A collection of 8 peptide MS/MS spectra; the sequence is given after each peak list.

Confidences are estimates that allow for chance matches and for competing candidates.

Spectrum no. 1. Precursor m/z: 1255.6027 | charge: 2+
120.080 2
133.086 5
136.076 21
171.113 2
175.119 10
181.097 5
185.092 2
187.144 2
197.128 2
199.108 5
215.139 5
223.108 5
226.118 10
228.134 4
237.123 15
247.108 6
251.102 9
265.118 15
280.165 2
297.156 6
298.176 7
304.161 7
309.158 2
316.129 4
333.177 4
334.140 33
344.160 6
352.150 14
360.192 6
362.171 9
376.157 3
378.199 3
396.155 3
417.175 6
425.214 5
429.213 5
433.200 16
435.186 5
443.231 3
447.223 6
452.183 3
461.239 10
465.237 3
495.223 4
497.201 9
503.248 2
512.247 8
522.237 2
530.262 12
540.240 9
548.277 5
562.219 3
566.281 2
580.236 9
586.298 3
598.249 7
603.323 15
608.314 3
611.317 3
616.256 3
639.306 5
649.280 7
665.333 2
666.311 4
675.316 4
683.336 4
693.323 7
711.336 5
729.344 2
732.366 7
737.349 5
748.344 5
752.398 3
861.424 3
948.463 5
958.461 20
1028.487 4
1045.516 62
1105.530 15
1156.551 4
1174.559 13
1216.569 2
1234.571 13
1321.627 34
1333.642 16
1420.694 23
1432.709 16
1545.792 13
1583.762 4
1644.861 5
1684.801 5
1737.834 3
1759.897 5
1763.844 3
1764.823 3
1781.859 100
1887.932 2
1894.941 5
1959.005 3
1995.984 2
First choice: TYSYTLPTYVFEPSLVTDEER
Confidence: confident
Not ruled out: none
Elemental formula: C115H168N24O39
Calculated monoisotopic mass: 2509.1901 Da
Explained intensity: 64%
Order not fixed by the main ion series: T1-Y2, T17-D18
Assigned peaks:
120.080  F immonium
136.076  Y immonium
171.113  internal PT-CO
175.119  y1
181.097  internal PT-H2O
185.092  internal PS
187.144  internal TL-CO
197.128  internal TL-H2O
199.108  internal PT
215.139  internal TL
223.108  internal YS-CO
237.123  a2
247.108  b2-H2O
251.102  internal YS
265.118  b2
280.165  internal PSL-H2O
298.176  internal PSL
304.161  y2
334.140  b3-H2O
344.160  internal PTY-H2O
352.150  b3
360.192  internal YTL-H2O
362.171  internal PTY
378.199  internal YTL
433.200  y3
461.239  internal PTYV
465.237  internal SYTL
497.201  b4-H2O
598.249  b5-H2O
616.256  b5
649.280  y5
711.336  b6-H2O
729.344  b6
737.349  internal PTYVFE
748.344  y6
861.424  y7
948.463  y8
1028.487  y9-NH3
1045.516  y9
1156.551  y10-H2O
1174.559  y10
1321.627  y11
1420.694  y12
1583.762  y13
1684.801  y14
1763.844  y15-H2O
1764.823  y15-NH3
1781.859  y15
1894.941  y16
1995.984  y17

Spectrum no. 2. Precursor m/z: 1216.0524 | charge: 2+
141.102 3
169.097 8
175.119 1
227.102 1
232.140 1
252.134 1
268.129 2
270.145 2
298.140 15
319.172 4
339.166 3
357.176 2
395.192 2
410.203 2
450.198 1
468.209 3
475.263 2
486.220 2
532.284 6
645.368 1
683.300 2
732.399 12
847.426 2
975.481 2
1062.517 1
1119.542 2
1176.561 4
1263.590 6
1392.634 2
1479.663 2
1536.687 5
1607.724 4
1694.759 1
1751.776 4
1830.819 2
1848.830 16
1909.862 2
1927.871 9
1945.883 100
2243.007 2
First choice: TSPAEPPGSAGSESGGSGADSIGGVSGR
Confidence: confident
Not ruled out: none
Elemental formula: C96H155N31O43
Calculated monoisotopic mass: 2430.0895 Da
Explained intensity: 97%
Order not fixed by the main ion series: T1-S2, P3-A4, G18-A19, G24-V25
Assigned peaks:
141.102  internal PA-CO
169.097  internal PA
175.119  y1
227.102  internal EP
232.140  y2
252.134  internal PPG
268.129  b3-H2O
298.140  internal PAE
319.172  y3
339.166  b4-H2O
357.176  b4
395.192  internal PAEP
410.203  internal PPGSA
468.209  b5-H2O
475.263  y5
486.220  b5
532.284  y6
645.368  y7
732.399  y8
847.426  y9
975.481  y11
1062.517  y12
1119.542  y13
1176.561  y14
1263.590  y15
1392.634  y16
1479.663  y17
1536.687  y18
1607.724  y19
1694.759  y20
1751.776  y21
1830.819  y22-H2O
1848.830  y22
1927.871  y23-H2O
1945.883  y23
2243.007  y26

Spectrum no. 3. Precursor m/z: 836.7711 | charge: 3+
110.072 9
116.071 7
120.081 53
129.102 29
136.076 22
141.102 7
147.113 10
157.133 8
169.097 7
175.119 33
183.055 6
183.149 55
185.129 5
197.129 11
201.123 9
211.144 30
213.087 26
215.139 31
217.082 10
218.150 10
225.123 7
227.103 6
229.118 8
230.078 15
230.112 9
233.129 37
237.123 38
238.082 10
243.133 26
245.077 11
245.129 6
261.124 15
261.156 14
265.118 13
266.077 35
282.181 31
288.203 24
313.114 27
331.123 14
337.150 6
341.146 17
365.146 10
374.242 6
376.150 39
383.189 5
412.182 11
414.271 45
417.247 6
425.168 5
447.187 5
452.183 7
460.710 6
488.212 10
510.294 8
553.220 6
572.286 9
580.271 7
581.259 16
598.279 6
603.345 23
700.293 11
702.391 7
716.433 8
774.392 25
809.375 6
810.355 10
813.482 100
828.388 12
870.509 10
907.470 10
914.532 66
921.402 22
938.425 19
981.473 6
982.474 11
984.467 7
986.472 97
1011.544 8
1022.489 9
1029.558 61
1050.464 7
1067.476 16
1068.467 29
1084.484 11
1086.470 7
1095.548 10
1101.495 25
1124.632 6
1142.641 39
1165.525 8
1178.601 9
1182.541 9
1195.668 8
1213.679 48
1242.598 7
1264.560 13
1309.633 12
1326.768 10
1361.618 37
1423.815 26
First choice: QEKPDPDQFPIALDTPISVELR
Confidence: confident
Not ruled out: none
Elemental formula: C112H178N28O37
Calculated monoisotopic mass: 2507.2908 Da
Explained intensity: 44%
Order not fixed by the main ion series: Q1-D5, P6-D7, S18-V19
Assigned peaks:
120.081  F immonium
175.119  y1
230.112  a2
233.129  b4-H2O^2
282.181  internal PIA
288.203  y2
341.146  internal PDQ
417.247  y3
425.168  internal PDPD
460.710  b8-H2O^2
488.212  internal PDQF
510.294  internal PIALD
580.271  b5-H2O
581.259  b5-NH3
598.279  b5
603.345  y5
700.293  internal PDPDQF
716.433  y6
810.355  b7
813.482  y7
914.532  y8
921.402  b8-NH3
938.425  b8
1011.544  y9-H2O
1029.558  y9
1067.476  b9-H2O
1068.467  b9-NH3
1124.632  y10-H2O
1142.641  y10
1165.525  b10-NH3
1182.541  b10
1195.668  y11-H2O
1213.679  y11
1326.768  y12
1423.815  y13

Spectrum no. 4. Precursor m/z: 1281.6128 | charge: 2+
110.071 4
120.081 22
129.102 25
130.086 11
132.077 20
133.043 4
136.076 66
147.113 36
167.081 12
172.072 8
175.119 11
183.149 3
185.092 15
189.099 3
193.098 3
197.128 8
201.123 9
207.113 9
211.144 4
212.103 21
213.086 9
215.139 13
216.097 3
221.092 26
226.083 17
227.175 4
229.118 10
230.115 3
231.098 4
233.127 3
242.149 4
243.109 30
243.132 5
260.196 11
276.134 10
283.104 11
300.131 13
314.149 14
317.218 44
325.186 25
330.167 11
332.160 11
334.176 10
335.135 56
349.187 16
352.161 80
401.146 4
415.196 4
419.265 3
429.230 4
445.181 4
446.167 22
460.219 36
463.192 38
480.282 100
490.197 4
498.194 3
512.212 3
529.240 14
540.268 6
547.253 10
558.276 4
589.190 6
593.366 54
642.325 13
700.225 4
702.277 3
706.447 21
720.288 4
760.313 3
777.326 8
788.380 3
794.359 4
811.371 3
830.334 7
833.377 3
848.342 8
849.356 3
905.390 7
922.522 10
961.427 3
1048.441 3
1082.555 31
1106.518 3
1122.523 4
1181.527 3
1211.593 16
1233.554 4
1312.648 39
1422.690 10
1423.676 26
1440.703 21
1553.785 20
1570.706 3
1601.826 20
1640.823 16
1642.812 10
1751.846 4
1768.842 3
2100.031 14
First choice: YGNQPSFQSIQTEC(+57.02)SEIIYGLK
Confidence: confident
Not ruled out: none
Elemental formula: C113H172N28O38S
Calculated monoisotopic mass: 2561.2108 Da
Explained intensity: 72%
Order not fixed by the main ion series: Y1-G2, P5-Q8, S15-E16
Assigned peaks:
120.081  F immonium
129.102  y1-H2O
130.086  y1-NH3
133.043  C(cam) immonium
136.076  Y immonium
147.113  y1
167.081  internal PS-H2O
172.072  internal GN
185.092  internal PS
193.098  a2
201.123  internal SI
212.103  internal QT-H2O
213.086  internal TE-H2O
215.139  internal EI-CO
216.097  internal QS
221.092  b2
227.175  internal II
230.115  internal QT
231.098  internal TE
242.149  internal IQ
243.109  internal NQ
243.132  internal EI
260.196  y2
276.134  internal FQ
300.131  internal GNQ
314.149  internal PSF-H2O
317.218  y3
330.167  internal SEI
332.160  internal PSF
334.176  internal IYG
335.135  b3
445.181  b4-H2O
446.167  b4-NH3
460.219  internal QPSF
463.192  b4
480.282  y4
490.197  internal C(+57.02)SEI
547.253  internal PSFQS
593.366  y5
706.447  y6
777.326  b7-NH3
922.522  y8
1082.555  y9
1122.523  b10
1211.593  y10
1233.554  b11-NH3
1312.648  y11
1422.690  y12-H2O
1423.676  y12-NH3
1440.703  y12
1553.785  y13
1640.823  y14
1751.846  y15-NH3
2100.031  y18

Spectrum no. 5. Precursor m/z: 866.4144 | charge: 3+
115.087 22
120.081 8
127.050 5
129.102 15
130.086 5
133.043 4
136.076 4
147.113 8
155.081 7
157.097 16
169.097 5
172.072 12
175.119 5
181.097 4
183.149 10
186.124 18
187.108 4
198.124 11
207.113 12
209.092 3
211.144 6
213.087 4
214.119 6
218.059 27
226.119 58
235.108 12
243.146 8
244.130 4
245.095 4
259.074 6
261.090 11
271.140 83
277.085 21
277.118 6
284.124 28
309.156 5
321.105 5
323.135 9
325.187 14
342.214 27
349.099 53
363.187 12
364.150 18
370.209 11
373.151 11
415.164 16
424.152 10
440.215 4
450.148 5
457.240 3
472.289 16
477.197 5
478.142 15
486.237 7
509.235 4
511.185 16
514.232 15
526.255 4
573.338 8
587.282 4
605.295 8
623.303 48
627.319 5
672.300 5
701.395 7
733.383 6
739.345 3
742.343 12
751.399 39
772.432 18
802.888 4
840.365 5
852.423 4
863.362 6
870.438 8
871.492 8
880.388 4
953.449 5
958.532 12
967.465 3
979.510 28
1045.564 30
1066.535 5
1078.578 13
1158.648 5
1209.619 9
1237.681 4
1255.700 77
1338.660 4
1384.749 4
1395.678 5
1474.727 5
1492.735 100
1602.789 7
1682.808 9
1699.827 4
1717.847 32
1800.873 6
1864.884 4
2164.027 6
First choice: VGNVSFEM(+15.99)PQPGEMVIDKPYSEK
Confidence: confident
Not ruled out: none
Elemental formula: C114H177N27O38S2
Calculated monoisotopic mass: 2596.2189 Da
Explained intensity: 50%
Order not fixed by the main ion series: V1-G2, F6-E7, P9-Q10, I16-D17, S21-E22
Assigned peaks:
120.081  F immonium
129.102  a2
130.086  y1-NH3
136.076  Y immonium
147.113  y1
157.097  b2
243.146  a3
271.140  b3
284.124  internal PGE
342.214  a4
363.187  y3
364.150  internal SFE
370.209  b4
415.164  internal PGEM
424.152  internal FEM(+15.99)
440.215  b5-NH3
457.240  b5
477.197  internal PYSE
509.235  internal PQPGE
511.185  internal SFEM(+15.99)
514.232  internal PGEMV
526.255  y4
587.282  b6-NH3
605.295  y5-H2O
623.303  y5
627.319  internal PGEMVI
733.383  y6-H2O
751.399  y6
863.362  b8-NH3
880.388  b8
979.510  y8
1078.578  y9
1209.619  y10
1338.660  y11
1395.678  y12
1474.727  y13-H2O
1492.735  y13
1602.789  y14-H2O
1699.827  y15-H2O
1717.847  y15
1800.873  y16-CH4SO
1864.884  y16
2164.027  y19-CH4SO

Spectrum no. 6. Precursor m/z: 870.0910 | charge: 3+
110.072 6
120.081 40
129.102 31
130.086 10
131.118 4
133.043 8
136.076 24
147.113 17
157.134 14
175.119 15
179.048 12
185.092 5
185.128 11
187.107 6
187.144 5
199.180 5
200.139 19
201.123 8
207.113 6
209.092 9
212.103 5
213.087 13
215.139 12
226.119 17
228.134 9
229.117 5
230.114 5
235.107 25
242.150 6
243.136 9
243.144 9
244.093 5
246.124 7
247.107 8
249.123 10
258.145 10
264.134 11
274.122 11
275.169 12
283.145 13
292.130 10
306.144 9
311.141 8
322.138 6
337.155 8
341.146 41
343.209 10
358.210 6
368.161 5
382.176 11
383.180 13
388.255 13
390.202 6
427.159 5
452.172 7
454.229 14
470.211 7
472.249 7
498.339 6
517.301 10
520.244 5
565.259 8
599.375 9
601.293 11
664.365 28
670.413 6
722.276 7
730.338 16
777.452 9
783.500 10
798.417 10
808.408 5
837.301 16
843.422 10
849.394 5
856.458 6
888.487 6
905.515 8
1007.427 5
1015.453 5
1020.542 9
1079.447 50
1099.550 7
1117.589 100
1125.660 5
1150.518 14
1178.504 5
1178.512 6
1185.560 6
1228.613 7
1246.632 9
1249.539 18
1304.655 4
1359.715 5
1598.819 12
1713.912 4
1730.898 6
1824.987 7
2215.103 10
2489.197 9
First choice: NKPNM(+15.99)TFDDVALEPDQIFELQK
Confidence: confident
Not ruled out: none
Elemental formula: C115H178N28O39S
Calculated monoisotopic mass: 2607.2527 Da
Explained intensity: 47%
Order not fixed by the main ion series: N1-K2, P3-F7
Assigned peaks:
120.081  F immonium
129.102  y1-H2O
130.086  y1-NH3
147.113  y1
226.119  b2-NH3
243.144  b2
258.145  y2-NH3
275.169  y2
341.146  internal PDQ
388.255  y3
390.202  internal IFE
454.229  internal PDQI
517.301  y4
664.365  y5
722.276  internal PNM(+15.99)TFD
730.338  internal PDQIFE
777.452  y6
849.394  b7
888.487  y7-NH3
905.515  y7
1015.453  b9-CH4SO
1020.542  y8
1079.447  b9
1117.589  y9
1150.518  a10
1178.512  b10
1185.560  b11-CH4SO
1228.613  y10-H2O
1246.632  y10
1249.539  b11
1359.715  y11

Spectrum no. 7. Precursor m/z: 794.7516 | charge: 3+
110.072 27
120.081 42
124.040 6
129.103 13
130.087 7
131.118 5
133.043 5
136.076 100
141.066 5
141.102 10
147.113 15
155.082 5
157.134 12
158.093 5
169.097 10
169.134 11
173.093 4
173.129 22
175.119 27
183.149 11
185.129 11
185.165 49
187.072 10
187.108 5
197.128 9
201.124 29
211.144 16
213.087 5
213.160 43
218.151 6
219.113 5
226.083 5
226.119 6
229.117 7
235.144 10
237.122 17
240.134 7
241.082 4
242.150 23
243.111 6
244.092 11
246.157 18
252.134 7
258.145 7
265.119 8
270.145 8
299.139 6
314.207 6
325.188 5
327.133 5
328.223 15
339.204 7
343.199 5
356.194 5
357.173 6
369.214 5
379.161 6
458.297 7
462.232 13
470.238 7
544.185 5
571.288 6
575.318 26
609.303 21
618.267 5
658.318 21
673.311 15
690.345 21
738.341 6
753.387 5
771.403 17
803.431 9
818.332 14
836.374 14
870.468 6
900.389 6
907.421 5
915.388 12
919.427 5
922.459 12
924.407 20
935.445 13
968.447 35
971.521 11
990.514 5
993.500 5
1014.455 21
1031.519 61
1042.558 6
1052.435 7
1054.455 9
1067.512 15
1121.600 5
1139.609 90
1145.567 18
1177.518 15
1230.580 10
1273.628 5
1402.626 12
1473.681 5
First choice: IVIGSVSDEETIPATVISTHDAK
Confidence: confident
Not ruled out: none
Elemental formula: C103H172N26O38
Calculated monoisotopic mass: 2381.2326 Da
Explained intensity: 29%
Order not fixed by the main ion series: I1-V2, I3-I12, H20-D21
Assigned peaks:
110.072  H immonium
129.103  y1-H2O
130.087  y1-NH3
147.113  y1
185.165  a2
201.124  y2-NH3
213.160  b2
218.151  y2
240.134  internal IGS-H2O
252.134  internal PAT-H2O
258.145  internal IGS
270.145  internal PAT
314.207  internal TVI
369.214  internal PATV
470.238  y4
571.288  y5
658.318  y6
753.387  y7-H2O
771.403  y7
870.468  y8
971.521  y9
1042.558  y10
1121.600  y11-H2O
1139.609  y11

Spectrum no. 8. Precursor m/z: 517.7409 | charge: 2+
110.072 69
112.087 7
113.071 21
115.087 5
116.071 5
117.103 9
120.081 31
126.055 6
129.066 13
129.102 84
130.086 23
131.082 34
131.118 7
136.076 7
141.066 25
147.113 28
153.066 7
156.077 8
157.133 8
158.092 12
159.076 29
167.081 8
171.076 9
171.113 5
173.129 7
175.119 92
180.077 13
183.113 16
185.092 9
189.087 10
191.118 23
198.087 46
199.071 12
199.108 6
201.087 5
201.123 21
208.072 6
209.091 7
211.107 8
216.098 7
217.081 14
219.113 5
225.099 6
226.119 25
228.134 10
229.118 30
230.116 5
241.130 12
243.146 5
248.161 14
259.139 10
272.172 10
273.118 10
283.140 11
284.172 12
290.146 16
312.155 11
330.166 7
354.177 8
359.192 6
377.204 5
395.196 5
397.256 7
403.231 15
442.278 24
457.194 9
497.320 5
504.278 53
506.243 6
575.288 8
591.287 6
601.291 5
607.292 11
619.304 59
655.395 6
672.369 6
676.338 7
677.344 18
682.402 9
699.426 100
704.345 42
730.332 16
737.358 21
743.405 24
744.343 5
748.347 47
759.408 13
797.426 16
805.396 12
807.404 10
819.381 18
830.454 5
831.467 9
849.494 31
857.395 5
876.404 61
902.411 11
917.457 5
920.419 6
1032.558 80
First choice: GTGAEDTLDR
Confidence: confident
Not ruled out: none
Elemental formula: C40H67N13O19
Calculated monoisotopic mass: 1033.4676 Da
Explained intensity: 32%
Order not fixed by the main ion series: G1-T2
Assigned peaks:
112.087  R-NH3 immonium
131.082  a2
141.066  b2-H2O
158.092  y1-NH3
159.076  b2
175.119  y1
198.087  b3-H2O
216.098  b3
273.118  y2-NH3
290.146  y2
312.155  internal DTL-H2O
330.166  internal DTL
403.231  y3
504.278  y4
601.291  y5-H2O
619.304  y5
730.332  y6-H2O
748.347  y6
819.381  y7
876.404  y8

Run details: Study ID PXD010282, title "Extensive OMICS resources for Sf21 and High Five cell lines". The study covers Spodoptera frugiperda and Trichoplusia ni. Cleaved with trypsin. Multiply charged fragments may be listed at their singly charged m/z, since the data were charge-deconvoluted.